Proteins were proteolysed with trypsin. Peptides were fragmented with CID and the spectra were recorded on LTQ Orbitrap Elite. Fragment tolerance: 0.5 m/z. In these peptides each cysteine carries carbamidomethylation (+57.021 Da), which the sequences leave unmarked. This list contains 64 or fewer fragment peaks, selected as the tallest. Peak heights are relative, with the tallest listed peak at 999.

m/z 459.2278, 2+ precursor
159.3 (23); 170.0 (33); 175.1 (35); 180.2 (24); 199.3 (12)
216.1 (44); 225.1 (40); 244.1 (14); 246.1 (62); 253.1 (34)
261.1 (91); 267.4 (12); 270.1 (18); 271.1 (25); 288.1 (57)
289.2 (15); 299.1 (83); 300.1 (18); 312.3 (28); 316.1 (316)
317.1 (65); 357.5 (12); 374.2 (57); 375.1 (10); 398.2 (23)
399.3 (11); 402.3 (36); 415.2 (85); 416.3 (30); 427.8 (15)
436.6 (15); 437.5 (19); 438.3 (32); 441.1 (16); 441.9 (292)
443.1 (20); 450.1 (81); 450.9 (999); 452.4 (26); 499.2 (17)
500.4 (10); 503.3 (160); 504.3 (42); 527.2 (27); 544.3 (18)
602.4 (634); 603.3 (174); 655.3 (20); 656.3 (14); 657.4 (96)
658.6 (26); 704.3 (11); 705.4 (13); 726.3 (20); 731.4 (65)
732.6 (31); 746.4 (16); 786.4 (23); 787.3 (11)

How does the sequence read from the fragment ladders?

The neutral mass is 916.441 Da for the 2+ precursor at m/z 459.2278.

y-ion series, C-terminus onward, starting at 19.018 (water plus a proton):
y1 175.1: +156.1 = R
y2 246.1: +71.0 = A
y3 374.2: +128.1 = K/Q
y4 503.3: +129.1 = E
y5 602.4: +99.1 = V
y6 731.4: +129.0 = E
Delta mass, final y ion to intact peptide (MH+): 186.0 = W

We read the b series from the N-terminus, starting from a proton (1.007):
b2 316.1: +315.1 = a gap that could be E + W
b3 415.2: +99.1 = V

Record: peptide WEVEQAR, matched; mass 916.440 Da, calculated. Telling K from Q takes more than these masses.

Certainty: 0.99
Ion assignments: 175.1 -> y1; 246.1 -> y2; 288.1 -> a2; 299.1 -> b2-NH3; 316.1 -> b2; 374.2 -> y3; 375.1 -> y3 13C; 415.2 -> b3; 416.3 -> b3 13C; 450.1 -> precursor-H2O²⁺; 503.3 -> y4; 504.3 -> y4 13C; 602.4 -> y5; 603.3 -> y5 13C; 655.3 -> b5-NH3; 726.3 -> b6-NH3; 731.4 -> y6